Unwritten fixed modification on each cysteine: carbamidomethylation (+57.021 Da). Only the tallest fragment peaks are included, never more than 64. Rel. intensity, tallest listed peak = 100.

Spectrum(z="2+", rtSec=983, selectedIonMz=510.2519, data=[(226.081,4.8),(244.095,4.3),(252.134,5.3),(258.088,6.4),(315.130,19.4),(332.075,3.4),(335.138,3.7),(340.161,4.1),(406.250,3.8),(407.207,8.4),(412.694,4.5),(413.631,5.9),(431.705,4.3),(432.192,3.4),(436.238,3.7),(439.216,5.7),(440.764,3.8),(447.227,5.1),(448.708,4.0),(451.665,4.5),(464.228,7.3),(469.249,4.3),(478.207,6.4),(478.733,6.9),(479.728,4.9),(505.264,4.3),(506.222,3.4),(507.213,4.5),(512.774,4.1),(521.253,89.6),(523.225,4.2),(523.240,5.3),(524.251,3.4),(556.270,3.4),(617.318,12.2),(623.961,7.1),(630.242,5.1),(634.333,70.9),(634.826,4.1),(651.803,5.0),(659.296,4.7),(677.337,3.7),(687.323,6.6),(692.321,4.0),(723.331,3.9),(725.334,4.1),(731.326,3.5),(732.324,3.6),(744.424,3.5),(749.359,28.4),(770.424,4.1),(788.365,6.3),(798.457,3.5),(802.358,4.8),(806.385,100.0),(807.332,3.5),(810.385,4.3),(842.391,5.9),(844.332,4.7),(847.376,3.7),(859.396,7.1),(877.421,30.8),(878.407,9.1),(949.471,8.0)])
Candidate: AAAGDLGGTMR
Conf.: high
Molecular formula: C40H70N14O15S
Intensity explained: 63%
Bonds covered: 7 of 10
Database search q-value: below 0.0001
Protein match: CTP synthase (pyrG, Q57D05)
Organism: Brucella abortus
Precursor neutral mass: 1018.489 Da
Residues whose order the peaks leave open: T9-R11
Fragment matches: 315.130 int(AAGD), 407.207 y3, 439.216 y9(2+), 464.228 y4, 521.253 y5, 556.270 b7, 617.318 y6-17, 634.333 y6, 732.324 y7-17, 749.359 y7, 788.365 y8-18, 806.385 y8, 859.396 y9-18, 877.421 y9

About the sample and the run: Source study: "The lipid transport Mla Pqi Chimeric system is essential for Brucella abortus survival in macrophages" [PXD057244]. The origin of the sample is Brucella abortus. Conditions of this sample: material: cell lysate; extract: Strep-tag affinity pull-down of MpcA (MagStrep XT beads). Digestion enzyme: trypsin. MS instrument: timsTOF Pro.